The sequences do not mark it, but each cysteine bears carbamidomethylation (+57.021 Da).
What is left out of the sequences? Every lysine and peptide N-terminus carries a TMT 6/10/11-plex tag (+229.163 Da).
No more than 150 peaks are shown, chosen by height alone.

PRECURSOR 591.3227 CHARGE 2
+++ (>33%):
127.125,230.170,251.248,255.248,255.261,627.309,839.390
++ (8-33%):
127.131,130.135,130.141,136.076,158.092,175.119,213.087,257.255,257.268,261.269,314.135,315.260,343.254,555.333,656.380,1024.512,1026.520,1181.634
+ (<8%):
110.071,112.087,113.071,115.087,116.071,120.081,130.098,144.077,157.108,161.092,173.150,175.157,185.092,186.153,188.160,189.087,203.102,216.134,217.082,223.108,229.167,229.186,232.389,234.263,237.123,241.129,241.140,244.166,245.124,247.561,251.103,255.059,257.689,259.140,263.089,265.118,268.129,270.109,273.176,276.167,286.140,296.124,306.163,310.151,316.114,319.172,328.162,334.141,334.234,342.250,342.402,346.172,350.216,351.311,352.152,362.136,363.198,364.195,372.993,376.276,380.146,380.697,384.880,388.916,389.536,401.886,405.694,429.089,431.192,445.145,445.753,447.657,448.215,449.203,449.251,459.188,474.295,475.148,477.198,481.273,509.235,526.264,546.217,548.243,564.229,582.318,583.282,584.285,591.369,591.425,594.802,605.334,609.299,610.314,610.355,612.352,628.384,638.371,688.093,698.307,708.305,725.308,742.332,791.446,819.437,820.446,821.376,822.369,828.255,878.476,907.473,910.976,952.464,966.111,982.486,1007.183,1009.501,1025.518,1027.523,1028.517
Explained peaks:
- 112.087: imm(R-NH3)
- 127.125: reporter
- 127.131: reporter
- 130.135: reporter
- 130.141: reporter
- 136.076: imm(Y)
- 157.108: y1-H2O
- 158.092: y1-NH3
- 175.119: y1
- 230.170: intact tag
- 259.140: y2-NH3
- 276.167: y2
- 296.124: PDT-H2O internal
- 314.135: PDT internal
- 315.260: a1
- 334.141: TYS-H2O internal
- 343.254: b1
- 346.172: y3-NH3
- 352.152: TYS internal
- 362.136: DTY-H2O internal
- 363.198: y3
- 380.146: DTY internal
- 477.198: PDTY internal
- 509.235: y4-NH3
- 526.264: y4
- 555.333: b3
- 564.229: PDTYS internal
- 582.318: precursor-H2O^2
- 609.299: y5-H2O
- 627.309: y5
- 628.384: a4
- 638.371: b4-H2O
- 656.380: b4
- 725.308: y6-NH3
- 742.332: y6
- 791.446: a5
- 819.437: b5
- 820.446: b5 M+1
- 821.376: y7-H2O
- 822.369: y7-NH3
- 839.390: y7
- 1181.634: precursor
Proposed sequence: LPDTYSTR (prob. 99%)
Monoisotopic mass: 1180.6291 Da
Error: +1.5 ppm
Intensity explained: 54%
Cleavages seen: 7 of 7
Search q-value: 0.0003
Protein match: Ubiquinone biosynthesis monooxygenase COQ6, mitochondrial (COQ6, A0A3Q2EKU4)
Position in protein: 92-99
Observed mass: 1180.631 Da

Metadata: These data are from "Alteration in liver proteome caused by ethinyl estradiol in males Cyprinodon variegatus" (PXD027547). Source species: Cyprinodon variegatus. Sample conditions: run type: fraction series; material: liver; sex: male; TMT mix: 5 ethinyl estradiol 100 ng/L pools and 5 solvent control (DMSO) pools; time: 7 days exposure. Proteolysis: trypsin. MS/MS acquired on LTQ Orbitrap Elite.